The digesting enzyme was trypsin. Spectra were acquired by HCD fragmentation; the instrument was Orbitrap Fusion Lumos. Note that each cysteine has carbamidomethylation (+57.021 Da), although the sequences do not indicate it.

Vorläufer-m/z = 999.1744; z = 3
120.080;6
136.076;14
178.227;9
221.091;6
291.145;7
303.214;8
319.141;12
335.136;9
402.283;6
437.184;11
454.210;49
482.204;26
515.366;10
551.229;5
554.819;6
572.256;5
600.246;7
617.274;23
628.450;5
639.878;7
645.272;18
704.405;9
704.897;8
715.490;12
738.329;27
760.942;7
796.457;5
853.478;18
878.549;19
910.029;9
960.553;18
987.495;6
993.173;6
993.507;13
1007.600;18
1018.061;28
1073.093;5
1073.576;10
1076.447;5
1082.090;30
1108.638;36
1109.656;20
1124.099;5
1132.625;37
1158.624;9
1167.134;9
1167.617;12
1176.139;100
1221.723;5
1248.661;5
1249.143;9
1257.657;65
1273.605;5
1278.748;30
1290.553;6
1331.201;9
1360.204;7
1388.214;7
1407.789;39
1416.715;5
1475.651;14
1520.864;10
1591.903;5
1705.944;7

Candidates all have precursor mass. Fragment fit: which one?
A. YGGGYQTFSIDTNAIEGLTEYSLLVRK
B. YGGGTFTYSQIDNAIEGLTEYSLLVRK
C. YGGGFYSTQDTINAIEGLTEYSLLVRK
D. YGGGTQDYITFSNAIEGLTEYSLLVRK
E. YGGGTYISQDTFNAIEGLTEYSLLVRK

C fits best.

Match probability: 99%
What each peak is: 120.080 = F immonium, 136.076 = Y immonium, 221.091 = b2, 303.214 = y2, 319.141 = int GGGF, 335.136 = b4, 402.283 = y3, 454.210 = a5, 482.204 = b5, 515.366 = y4, 554.819 = y9 2+, 617.274 = a6, 628.450 = y5, 639.878 = y11 2+, 645.272 = b6, 704.405 = y12 2+, 715.490 = y6, 760.942 = y13 2+, 796.457 = y14 2+, 853.478 = y15 2+, 878.549 = y7, 910.029 = y16 2+, 960.553 = y17 2+, 993.173 = precursor-H2O 3+, 993.507 = precursor-NH3 3+, 1007.600 = y8, 1018.061 = y18 2+, 1073.093 = y19-H2O 2+, 1073.576 = y19-NH3 2+, 1076.447 = b10, 1082.090 = y19 2+, 1108.638 = y9, 1124.099 = y20-NH3 2+, 1132.625 = y20 2+, 1167.134 = y21-H2O 2+, 1167.617 = y21-NH3 2+, 1176.139 = y21 2+, 1221.723 = y10, 1248.661 = y22-H2O 2+, 1249.143 = y22-NH3 2+, 1257.657 = y22 2+, 1278.748 = y11, 1290.553 = b12, 1331.201 = y23 2+, 1388.214 = y25 2+, 1407.789 = y12, 1416.715 = y26 2+, 1475.651 = b14, 1520.864 = y13, 1591.903 = y14, 1705.944 = y15